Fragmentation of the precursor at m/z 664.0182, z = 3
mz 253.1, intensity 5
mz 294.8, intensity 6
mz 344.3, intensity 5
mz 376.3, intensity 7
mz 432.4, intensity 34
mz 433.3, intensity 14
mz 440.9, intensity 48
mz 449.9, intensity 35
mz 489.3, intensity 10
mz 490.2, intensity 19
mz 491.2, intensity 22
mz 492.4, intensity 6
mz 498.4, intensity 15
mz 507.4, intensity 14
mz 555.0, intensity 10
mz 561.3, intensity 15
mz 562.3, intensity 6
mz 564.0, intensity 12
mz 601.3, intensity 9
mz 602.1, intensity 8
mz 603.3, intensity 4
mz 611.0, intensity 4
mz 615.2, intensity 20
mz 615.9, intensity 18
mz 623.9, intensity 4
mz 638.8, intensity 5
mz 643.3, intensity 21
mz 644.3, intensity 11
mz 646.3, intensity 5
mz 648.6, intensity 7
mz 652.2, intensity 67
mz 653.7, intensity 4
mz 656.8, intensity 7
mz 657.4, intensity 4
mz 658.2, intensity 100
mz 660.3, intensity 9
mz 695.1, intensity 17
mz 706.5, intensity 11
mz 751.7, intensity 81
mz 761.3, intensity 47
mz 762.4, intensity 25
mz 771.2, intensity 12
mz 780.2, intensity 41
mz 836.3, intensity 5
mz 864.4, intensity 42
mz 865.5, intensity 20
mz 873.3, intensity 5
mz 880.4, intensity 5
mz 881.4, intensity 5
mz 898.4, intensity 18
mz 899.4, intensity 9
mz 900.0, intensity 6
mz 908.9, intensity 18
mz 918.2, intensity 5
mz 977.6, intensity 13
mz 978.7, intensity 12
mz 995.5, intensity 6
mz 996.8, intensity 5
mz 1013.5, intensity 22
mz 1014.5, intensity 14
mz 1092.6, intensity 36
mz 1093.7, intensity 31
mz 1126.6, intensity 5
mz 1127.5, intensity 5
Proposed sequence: (tmt)-NFPYLIDHTVEWAR
Match probability: 0.99
Next best: none
PTMs: a TMT 6/10/11-plex tag on the N-terminus
Error: +0.8 ppm
Explained intensity: 64%
Cleavages seen: 10 of 13
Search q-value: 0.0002
Protein match: Ubiquitin-activating enzyme E1 1 (PAPYR_7259, A0ABQ8UDI7)
Residues: 708-721
Taxon: Paratrimastix pyriformis
Observed mass: 1989.033 Da
Order not shown by the fragments: P3-L5, W12-A13
Peaks accounted for:
y3: 432.4
y4: 561.3
y5: 660.3
y6: 761.3
y7: 898.4
y7^2: 449.9
y8: 1013.5
y8^2: 507.4
y9: 1126.6
y9^2: 564.0
b1: 344.3
b2: 491.2
b5: 864.4
b6: 977.6
b7: 1092.6
b8^2: 615.2
b11^2: 780.2
b13^2: 908.9
y5-17: 643.3
y8-18: 995.5
y8-18^2: 498.4
y9-18^2: 555.0
b10-18^2: 706.5
b11-18^2: 771.2
precursor-18^3: 658.2
b2+i: 492.4
y4+i: 562.3
y5-17+i: 644.3
y6+i: 762.4
b5+i: 865.5
y7+i: 899.4
y8+i: 1014.5
b7+i: 1093.7

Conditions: In terms of species, the sample is from Paratrimastix pyriformis. Peptides were produced with trypsin as the protease. Instrument: Orbitrap Fusion; fragmentation: CID. Fragment tolerance: 0.5 m/z.